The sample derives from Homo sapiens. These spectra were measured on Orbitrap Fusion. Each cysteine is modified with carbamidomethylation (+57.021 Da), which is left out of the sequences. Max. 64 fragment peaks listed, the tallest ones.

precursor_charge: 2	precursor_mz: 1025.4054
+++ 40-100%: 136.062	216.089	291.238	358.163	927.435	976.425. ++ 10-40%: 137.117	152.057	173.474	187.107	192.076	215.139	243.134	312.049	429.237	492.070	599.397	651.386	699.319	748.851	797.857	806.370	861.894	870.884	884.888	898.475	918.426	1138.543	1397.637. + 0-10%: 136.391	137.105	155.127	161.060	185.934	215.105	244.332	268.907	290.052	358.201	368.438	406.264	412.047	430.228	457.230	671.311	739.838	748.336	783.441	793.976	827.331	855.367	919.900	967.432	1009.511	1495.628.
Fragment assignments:
155.127 y1 +K(+8)
291.238 y2 +K(+8)
406.264 y3 +D
599.397 y5 +GK(+8)
243.134 b2 +IE
358.163 b3 +D
457.230 b4 +V
137.117 y1-H2O
783.441 y7-H3PO4
898.475 y8-H3PO4
215.139 a2
429.237 a4
976.425 prec-H3PO4^2
Top hit: IEDVGS(ph)DEEDDS(ph)GK(+8)DK(+8)K(+8)
Reliability: 99%
Monoisotopic mass: 2048.7927 Da
Error: +1.7 ppm
Explained intensity: 30%
Measured neutral mass: 2048.796 Da
Order not fixed by the main ion series: I1-E2, G5-S12, G13-K14